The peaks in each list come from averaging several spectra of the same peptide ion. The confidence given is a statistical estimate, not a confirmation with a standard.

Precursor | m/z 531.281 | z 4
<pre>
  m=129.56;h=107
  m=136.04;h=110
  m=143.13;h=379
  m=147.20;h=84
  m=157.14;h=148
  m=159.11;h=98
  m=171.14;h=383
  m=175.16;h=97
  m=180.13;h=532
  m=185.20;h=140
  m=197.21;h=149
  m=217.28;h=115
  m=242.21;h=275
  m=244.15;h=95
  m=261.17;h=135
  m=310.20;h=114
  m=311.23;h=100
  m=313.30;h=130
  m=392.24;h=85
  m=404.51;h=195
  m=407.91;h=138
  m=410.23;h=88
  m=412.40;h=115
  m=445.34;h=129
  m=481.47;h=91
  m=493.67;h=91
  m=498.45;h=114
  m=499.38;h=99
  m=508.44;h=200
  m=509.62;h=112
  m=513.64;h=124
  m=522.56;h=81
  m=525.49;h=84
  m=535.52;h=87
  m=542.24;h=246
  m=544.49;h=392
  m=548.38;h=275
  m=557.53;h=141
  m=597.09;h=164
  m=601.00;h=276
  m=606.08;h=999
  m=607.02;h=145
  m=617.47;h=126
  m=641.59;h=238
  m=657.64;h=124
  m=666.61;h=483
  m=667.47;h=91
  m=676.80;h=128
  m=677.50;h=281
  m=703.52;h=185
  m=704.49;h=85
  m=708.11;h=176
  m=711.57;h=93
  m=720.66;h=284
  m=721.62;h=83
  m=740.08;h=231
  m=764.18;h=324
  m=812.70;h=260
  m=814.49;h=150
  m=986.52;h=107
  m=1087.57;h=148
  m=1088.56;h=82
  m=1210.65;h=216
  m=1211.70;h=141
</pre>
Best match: VAAVASPSSAAPSAGRPHPTYK
Reliability: confident
Calculated monoisotopic mass: 2121.0967 Da | Intensity explained: 42%
Peak labels: immonium Y at 136.04, a2 at 143.13, y1 at 147.20, b2 at 171.14, b3 at 242.21, y2 at 310.20, a4 at 313.30, y11³⁺ at 404.51, b5 at 412.40, y4 at 508.44, y16³⁺ at 542.24, y10²⁺ at 557.53, y11²⁺ at 606.08, y12²⁺ at 641.59, y13²⁺ at 676.80, y14²⁺ at 720.66, y15²⁺ at 764.18, y16²⁺ at 812.70, y11 at 1210.65, y11+i at 1211.70

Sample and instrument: The origin of the sample is Zea mays. Dissociation method: HCD. The fragment scans are low resolution (about ±0.5 m/z).